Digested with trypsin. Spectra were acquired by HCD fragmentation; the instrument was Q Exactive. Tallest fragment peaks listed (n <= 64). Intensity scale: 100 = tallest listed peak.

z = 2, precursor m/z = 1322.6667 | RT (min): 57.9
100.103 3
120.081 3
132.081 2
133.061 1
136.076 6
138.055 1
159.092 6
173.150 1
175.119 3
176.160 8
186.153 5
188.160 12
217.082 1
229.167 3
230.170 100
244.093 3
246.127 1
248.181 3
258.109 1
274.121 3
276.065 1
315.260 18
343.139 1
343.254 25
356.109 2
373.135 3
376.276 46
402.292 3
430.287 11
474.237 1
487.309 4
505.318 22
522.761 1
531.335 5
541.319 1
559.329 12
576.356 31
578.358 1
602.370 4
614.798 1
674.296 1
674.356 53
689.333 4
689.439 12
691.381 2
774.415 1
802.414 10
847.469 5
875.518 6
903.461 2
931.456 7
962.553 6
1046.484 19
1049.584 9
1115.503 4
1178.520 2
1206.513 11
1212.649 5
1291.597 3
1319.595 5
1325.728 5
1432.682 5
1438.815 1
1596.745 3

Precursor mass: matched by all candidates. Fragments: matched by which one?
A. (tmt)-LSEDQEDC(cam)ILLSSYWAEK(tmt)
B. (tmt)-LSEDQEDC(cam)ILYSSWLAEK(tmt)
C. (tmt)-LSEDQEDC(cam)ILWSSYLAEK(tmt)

B, peptide (tmt)-LSEDQEDC(cam)ILYSSWLAEK(tmt). Tally of matched b and y ions: 16 for A, 20 for B and 17 for C.

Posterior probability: 99%
Peak assignments:
| m/z | ion |
|---|---|
| 136.076 | imm. Y |
| 159.092 | imm. W |
| 217.082 | int SE |
| 230.170 | intact tag |
| 244.093 | int DQ |
| 246.127 | int C(cam)I-CO |
| 258.109 | int QE |
| 274.121 | int C(cam)I |
| 276.065 | int DC(cam) |
| 315.260 | a1+ |
| 343.254 | b1+ |
| 373.135 | int EDQ |
| 376.276 | y1+ |
| 402.292 | a2+ |
| 430.287 | b2+ |
| 474.237 | int SSWL |
| 487.309 | y2-H2O+ |
| 505.318 | y2+ |
| 531.335 | a3+ |
| 541.319 | b3-H2O+ |
| 559.329 | b3+ |
| 576.356 | y3+ |
| 674.356 | b4+ |
| 689.439 | y4+ |
| 774.415 | a5+ |
| 802.414 | b5+ |
| 875.518 | y5+ |
| 903.461 | a6+ |
| 931.456 | b6+ |
| 962.553 | y6+ |
| 1046.484 | b7+ |
| 1049.584 | y7+ |
| 1178.520 | a8+ |
| 1206.513 | b8+ |
| 1212.649 | y8+ |
| 1291.597 | a9+ |
| 1319.595 | b9+ |
| 1325.728 | y9+ |
| 1432.682 | b10+ |
| 1438.815 | y10+ |